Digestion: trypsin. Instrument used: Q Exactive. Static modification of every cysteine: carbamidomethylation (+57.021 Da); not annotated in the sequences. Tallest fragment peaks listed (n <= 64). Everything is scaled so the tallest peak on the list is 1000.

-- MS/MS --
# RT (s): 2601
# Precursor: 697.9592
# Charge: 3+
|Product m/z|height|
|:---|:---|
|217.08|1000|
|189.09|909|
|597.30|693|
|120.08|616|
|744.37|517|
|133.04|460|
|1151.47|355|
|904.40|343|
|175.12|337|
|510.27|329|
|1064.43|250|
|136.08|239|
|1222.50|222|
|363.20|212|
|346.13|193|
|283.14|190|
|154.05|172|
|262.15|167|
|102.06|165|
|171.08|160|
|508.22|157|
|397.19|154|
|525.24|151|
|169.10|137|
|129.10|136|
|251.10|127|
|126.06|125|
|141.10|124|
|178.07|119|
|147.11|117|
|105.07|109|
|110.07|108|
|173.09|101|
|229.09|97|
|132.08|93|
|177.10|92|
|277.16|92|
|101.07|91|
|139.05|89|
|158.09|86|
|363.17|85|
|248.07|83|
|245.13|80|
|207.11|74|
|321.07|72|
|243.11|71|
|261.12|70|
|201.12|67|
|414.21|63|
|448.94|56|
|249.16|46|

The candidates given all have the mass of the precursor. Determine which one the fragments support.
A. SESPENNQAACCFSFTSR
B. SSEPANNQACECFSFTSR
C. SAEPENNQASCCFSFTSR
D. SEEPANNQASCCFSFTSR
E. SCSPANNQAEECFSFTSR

SEEPANNQASCCFSFTSR, listed as D.

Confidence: 0.99
Interpreted peaks: 175.12 y1; 262.15 y2; 363.20 y3; 510.27 y4; 597.30 y5; 744.37 y6; 904.40 y7; 1064.43 y8; 1151.47 y9; 1222.50 y10; 217.08 b2; 346.13 b3; 158.09 y1-NH3; 245.13 y2-NH3; 189.09 a2; 141.10 internal-PA-CO; 169.10 internal-PA; 229.09 internal-NN; 243.11 internal-NQ; 248.07 internal-SC; 283.14 internal-PAN; 321.07 internal-CC; 397.19 internal-PANN; 525.24 internal-PANNQ; 101.07 immonium Q; 102.06 immonium E; 120.08 immonium F; 133.04 immonium C(cam)